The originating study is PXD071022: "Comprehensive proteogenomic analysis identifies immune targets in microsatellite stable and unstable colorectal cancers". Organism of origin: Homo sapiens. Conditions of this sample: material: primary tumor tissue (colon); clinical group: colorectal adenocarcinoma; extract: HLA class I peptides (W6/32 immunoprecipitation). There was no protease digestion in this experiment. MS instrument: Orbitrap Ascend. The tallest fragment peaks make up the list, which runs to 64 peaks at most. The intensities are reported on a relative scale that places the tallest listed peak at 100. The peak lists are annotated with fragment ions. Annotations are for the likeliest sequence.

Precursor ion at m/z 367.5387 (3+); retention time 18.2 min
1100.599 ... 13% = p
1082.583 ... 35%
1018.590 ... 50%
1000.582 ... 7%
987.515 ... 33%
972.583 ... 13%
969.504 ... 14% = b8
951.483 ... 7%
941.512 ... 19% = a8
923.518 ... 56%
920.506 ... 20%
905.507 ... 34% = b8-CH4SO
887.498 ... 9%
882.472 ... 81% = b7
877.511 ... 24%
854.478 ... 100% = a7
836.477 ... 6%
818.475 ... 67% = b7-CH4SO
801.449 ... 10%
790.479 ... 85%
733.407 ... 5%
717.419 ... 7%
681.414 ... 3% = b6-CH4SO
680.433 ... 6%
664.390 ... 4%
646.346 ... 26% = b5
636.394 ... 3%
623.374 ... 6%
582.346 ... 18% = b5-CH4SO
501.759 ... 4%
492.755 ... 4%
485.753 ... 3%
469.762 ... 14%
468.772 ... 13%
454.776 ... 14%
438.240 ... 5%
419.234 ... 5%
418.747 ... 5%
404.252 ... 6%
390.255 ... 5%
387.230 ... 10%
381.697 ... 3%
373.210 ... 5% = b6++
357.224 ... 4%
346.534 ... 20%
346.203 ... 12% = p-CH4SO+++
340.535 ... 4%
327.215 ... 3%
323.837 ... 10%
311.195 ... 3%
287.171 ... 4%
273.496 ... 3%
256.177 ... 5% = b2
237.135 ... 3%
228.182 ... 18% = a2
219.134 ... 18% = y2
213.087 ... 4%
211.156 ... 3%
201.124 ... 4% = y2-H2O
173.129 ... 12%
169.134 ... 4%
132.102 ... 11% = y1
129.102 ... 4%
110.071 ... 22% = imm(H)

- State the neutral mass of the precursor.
  Using (m/z − 1.00728) × 3, the mass is 1099.594 Da.

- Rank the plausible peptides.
  * RVM[Oxidation]SRVHSL - 0.99

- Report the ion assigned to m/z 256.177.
  The peak at m/z 256.177 is b2: the first 2 residues (RV), charge 1+.

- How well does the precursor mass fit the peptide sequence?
  The calculated value is m/z 367.5380, and the resulting error is +2.0 ppm.